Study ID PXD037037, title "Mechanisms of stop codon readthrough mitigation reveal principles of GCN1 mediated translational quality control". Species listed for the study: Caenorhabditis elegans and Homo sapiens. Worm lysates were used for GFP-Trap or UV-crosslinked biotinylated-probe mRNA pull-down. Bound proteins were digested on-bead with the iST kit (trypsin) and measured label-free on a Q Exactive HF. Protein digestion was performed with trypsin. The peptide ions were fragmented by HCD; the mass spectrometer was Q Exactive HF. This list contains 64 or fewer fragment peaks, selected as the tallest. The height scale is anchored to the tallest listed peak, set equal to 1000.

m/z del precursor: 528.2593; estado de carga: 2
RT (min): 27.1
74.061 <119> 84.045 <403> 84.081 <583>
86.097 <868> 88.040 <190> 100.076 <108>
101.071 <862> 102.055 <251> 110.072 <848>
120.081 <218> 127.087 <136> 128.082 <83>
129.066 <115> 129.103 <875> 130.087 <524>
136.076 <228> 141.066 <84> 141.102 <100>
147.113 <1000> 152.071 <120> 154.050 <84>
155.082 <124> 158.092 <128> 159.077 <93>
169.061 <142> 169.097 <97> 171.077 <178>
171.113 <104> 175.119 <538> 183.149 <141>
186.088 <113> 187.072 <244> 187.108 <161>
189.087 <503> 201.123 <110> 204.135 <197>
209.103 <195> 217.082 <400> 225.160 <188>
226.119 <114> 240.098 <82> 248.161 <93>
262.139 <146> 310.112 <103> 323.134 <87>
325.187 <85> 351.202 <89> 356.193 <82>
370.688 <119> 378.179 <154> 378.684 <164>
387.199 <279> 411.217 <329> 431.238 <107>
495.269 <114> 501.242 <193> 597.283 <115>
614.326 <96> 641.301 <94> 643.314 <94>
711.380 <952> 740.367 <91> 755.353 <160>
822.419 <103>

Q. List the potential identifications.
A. {"SEQPINPDR": "very high, 99%"}

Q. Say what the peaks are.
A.
175.119  y1
387.199  y3
501.242  y4
614.326  y5
711.380  y6
356.193  y6^2
217.082  b2
158.092  y1-NH3
411.217  y7-H2O^2
189.087  a2
325.187  int(PIN)
84.045  immonium E-H2O
86.097  immonium L/I
88.040  immonium D
101.071  immonium Q
102.055  immonium E

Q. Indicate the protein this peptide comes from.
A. Domain of unknown function DB domain-containing protein (CELE_F53F8.4, O62261, Caenorhabditis elegans), residues 127 to 135.

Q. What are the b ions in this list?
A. b2.